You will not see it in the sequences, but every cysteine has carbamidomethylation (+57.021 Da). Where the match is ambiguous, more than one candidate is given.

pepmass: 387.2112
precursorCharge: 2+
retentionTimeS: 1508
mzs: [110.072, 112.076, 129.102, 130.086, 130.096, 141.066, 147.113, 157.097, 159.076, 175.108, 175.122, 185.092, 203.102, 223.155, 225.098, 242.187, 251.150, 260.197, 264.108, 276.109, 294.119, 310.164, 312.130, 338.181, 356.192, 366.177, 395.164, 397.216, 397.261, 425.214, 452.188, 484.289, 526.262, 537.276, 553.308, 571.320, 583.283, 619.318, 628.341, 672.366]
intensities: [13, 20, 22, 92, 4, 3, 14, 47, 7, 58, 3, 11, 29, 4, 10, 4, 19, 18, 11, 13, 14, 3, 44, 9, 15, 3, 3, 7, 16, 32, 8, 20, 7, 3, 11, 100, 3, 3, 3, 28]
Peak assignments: 147.11 is y1 +K; 260.20 is y2 +L; 484.29 is y4 +SH; 571.32 is y5 +S; 672.37 is y6 +T; 203.10 is b2 +TT; 129.10 is y1-H2O; 130.09 is y1-NH3; 242.19 is y2-H2O; 553.31 is y5-H2O; 185.09 is b2-H2O; 175.11 is a2; 223.16 is int(HL-CO); 225.10 is int(SH); 251.15 is int(HL); 294.12 is int(SSH-H2O); 312.13 is int(SSH); 338.18 is int(SHL); 425.21 is int(SSHL); 110.07 is H immonium
Suggested sequence: TTSSHLK
Reliability: 0.99
Close rivals: nothing close
Mods: none | Calculated mass: 772.4079 Da | Matched intensity: 75% | Protein match: Zinc finger protein 562 (ZNF562, Q6V9R5) | Protein positions: 242-248 | Organism: Homo sapiens

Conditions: Source species: Homo sapiens. Fragmentation type: HCD.